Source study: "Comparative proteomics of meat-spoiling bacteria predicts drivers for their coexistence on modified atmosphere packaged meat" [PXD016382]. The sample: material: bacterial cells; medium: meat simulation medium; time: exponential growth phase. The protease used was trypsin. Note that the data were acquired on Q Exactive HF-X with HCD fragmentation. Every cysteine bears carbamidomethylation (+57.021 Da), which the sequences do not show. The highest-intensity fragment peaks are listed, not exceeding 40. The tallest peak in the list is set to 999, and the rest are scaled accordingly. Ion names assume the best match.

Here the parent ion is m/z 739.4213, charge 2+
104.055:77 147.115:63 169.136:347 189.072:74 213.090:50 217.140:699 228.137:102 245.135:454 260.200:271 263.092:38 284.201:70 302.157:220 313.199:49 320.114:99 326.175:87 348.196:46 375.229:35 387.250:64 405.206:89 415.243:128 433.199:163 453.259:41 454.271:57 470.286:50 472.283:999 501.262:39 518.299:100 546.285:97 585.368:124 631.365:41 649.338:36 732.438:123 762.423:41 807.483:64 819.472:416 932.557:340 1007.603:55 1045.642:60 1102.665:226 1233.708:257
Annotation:
147.115  y1 +K
260.200  y2 +L
375.229  y3 +D
472.283  y4 +P
585.368  y5 +I
732.438  y6 +F
819.472  y7 +S
932.557  y8 +L
1045.642  y9 +L
1102.665  y10 +G
1233.708  y11 +M
245.135  b2 +IM
433.199  b4 +MG
546.285  b5 +L
454.271  y4-H2O
217.140  a2
405.206  a4
189.072  internal-MG
213.090  internal-PD
263.092  internal-MM
284.201  internal-GLL
302.157  internal-MGL
320.114  internal-MMG
326.175  internal-IPD
348.196  internal-LSF
415.243  internal-MGLL
104.055  Imm-M
Interpretation: IMMGLLSFIPDLK
Chance of being right: 99%
Elemental formula: C69H116N14O17S2; Calculated monoisotopic mass: 1476.8084 Da; Precursor error: +13.3 ppm; Bond coverage: 11 of 12; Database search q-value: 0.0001; Measured neutral mass: 1476.828 Da; Residues whose order the peaks leave open: I1-M2